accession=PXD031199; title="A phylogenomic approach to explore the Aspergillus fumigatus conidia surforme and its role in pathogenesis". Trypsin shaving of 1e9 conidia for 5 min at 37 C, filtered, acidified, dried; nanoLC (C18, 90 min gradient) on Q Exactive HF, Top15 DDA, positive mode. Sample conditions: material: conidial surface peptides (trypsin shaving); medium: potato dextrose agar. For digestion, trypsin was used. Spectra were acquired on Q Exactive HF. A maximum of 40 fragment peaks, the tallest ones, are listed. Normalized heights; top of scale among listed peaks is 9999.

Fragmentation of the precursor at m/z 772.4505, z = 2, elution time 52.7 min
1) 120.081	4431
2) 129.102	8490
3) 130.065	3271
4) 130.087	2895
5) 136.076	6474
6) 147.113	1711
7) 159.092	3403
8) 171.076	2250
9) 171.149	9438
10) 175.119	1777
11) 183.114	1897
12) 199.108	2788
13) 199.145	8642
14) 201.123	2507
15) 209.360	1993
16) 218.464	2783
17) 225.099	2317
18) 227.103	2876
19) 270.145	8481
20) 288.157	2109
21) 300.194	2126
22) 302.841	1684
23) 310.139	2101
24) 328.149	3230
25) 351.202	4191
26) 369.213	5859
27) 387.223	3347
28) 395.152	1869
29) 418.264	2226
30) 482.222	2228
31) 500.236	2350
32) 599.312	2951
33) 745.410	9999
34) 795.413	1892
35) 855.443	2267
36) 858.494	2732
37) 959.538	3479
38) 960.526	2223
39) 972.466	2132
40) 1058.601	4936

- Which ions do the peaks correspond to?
  147.11 → y1 +K
418.26 → y4 +TAV
745.41 → y7 +PTE
858.49 → y8 +L
959.54 → y9 +T
1058.60 → y10 +V
199.15 → b2 +VV
387.22 → b4 +ST
129.10 → y1-H2O
130.09 → y1-NH3
300.19 → y3-NH3
369.21 → b4-H2O
171.15 → a2
270.15 → VST-H2O internal
288.16 → VST internal
310.14 → PTE-H2O internal
328.15 → PTE internal
500.24 → PTETA internal

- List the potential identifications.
  #1 VVSTVVTLPTETAVK (confident, 99%)

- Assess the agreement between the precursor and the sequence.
  m/z (calc) = 772.4507; error = -0.3 ppm.

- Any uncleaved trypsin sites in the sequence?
  No missed sites.

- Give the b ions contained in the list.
  b2 and b4.